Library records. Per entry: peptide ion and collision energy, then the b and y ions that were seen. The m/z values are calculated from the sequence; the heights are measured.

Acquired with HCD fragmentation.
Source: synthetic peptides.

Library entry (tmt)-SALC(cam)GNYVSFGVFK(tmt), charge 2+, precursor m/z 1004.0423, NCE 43
317.202	709 b1
376.276	569 y1
388.239	999 b2
501.323	440 b3
523.344	430 y2
622.413	70 y3
661.354	200 b4
679.434	170 y4
718.376	130 b5
826.502	70 y5
832.418	410 b6
913.534	100 y6
995.482	180 b7
1012.603	40 y7
1094.550	50 b8
1175.666	20 y8
1181.582	30 b9
1385.672	10 b11

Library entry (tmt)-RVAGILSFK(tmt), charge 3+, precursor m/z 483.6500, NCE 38
193.639	70 b1++
262.176	40 y2++
278.692	20 b3++
305.692	10 y3++
307.203	260 b4++
363.745	230 b5++
376.276	529 y1
386.271	50 b1
420.287	210 b6++
463.803	160 b7++
523.344	490 y2
537.337	30 b8++
556.377	20 b3
610.376	999 y3
613.398	140 b4
723.460	250 y4
726.482	230 b5
836.544	20 y5
839.566	60 b6
893.566	20 y6
926.598	50 b7
964.603	10 y7
1063.671	10 y8
1073.667	20 b8

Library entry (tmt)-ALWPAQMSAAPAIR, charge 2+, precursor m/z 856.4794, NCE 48
175.119	210 y1
288.203	20 y2
301.207	999 b1
414.291	450 b2
456.293	90 y4
527.330	40 y5
598.367	30 y6
600.371	190 b3
685.399	40 y7
768.461	40 b5
816.440	20 y8
896.519	20 b6
1015.535	20 y10
1112.588	80 y11
1298.667	20 y12

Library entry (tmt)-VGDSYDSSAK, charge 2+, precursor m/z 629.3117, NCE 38
147.113	759 y1
218.150	599 y2
305.182	280 y3
329.239	230 b1
386.260	80 b2
392.214	579 y4
501.287	629 b3
507.241	160 y5
588.319	629 b4
751.382	390 b5
757.336	90 y7
866.409	999 b6
929.385	100 y9
953.441	260 b7
1040.473	270 b8
1111.510	120 b9

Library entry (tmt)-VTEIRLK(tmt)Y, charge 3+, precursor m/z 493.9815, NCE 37
182.081	150 y1
329.239	140 b1
404.766	40 y4++
414.761	120 b5++
430.286	180 b2
461.308	999 y5++
525.829	20 y6++
539.339	270 y2
559.329	819 b3
576.353	100 y7++
649.932	30 b7++
652.423	340 y3
672.413	100 b4
941.598	40 b6
1151.699	50 y7

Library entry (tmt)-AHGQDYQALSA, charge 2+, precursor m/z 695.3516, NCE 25
177.087	40 y2
290.171	20 y3
369.690	20 b5++
438.266	20 b2
451.222	40 b6++
515.251	350 b7++
550.770	999 b8++
607.312	230 b9++
623.346	10 b4
650.828	120 b10++
738.373	20 b5
901.437	40 b6
1029.495	30 b7
1100.532	30 b8

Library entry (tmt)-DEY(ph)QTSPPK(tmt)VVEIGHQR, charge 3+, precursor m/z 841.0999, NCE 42
175.119	779 y1
303.178	180 y2
345.197	999 b1
440.236	120 y3
474.240	799 b2
497.258	320 y4
610.342	539 y5
696.420	350 y10++
717.269	380 b3
739.385	180 y6
744.946	699 y11++
788.462	110 y12++
792.889	150 b9++
838.453	290 y7
842.423	80 b10++
845.328	370 b4
937.521	220 y8
956.479	120 b12++
1033.408	120 b6
1391.832	180 y10
1488.885	120 y11

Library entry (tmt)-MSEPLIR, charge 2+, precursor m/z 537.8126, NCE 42
175.119	999 y1
288.203	90 y2
361.211	250 b1
401.287	20 y3
448.243	240 b2
498.340	609 y4
577.285	799 b3
627.382	20 y5
674.338	200 b4
714.414	80 y6
787.422	200 b5

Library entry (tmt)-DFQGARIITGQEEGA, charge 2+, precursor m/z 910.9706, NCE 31
147.076	60 y2
276.119	40 y3
345.197	460 b1
405.162	30 y4
492.266	100 b2
509.288	50 b7++
565.830	90 b8++
616.353	130 b9++
620.324	140 b3
644.864	60 b10++
677.346	40 b4
691.289	70 y7
708.893	310 b11++
748.383	50 b5
773.415	629 b12++
837.936	999 b13++
866.447	450 b14++
904.484	40 b6
1017.568	50 b7
1073.559	50 y10
1130.652	80 b8
1201.617	100 y12
1329.676	50 y13
1416.780	50 b11
1476.744	230 y14

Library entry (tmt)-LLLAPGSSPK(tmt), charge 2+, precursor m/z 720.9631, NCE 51
343.254	999 b1
376.276	140 y1
456.338	629 b2
473.328	310 y2
560.361	40 y3
569.422	180 b3
640.460	40 b4
647.393	20 y4
704.414	30 y5
801.467	40 y6

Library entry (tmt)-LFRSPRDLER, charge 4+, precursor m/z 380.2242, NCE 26
175.119	573 y1
209.126	27 y3++
262.480	53 y6+++
291.491	27 y7+++
304.162	386 y2
323.716	386 b3++
329.541	226 b6+++
343.254	613 b1
367.232	320 b4++
367.884	999 b7+++
392.548	80 y9+++
393.217	559 y6++
405.578	80 b8+++
417.246	506 y3
436.733	839 y7++
448.593	493 b9+++
490.323	173 b2
532.273	306 y4
551.322	13 b7++

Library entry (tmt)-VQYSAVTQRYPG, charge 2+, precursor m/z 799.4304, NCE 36
173.092	559 y2
329.239	989 b1
336.155	160 y3
457.297	599 b2
492.257	110 y4
620.361	240 b3
631.856	999 b9++
707.393	240 b4
713.388	220 b10++
721.363	190 y6
761.914	40 b11++
778.430	549 b5
820.431	110 y7
877.498	500 b6
891.468	130 y8
978.500	390 y9
1106.604	90 b8
1141.564	270 y10
1262.705	10 b9
1269.622	480 y11

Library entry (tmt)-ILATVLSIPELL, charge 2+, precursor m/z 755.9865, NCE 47
132.102	80 y1
245.186	110 y2
343.254	619 b1
456.338	539 b2
471.281	40 y4
527.375	679 b3
628.423	999 b4
727.492	450 b5
840.576	190 b6
927.608	60 b7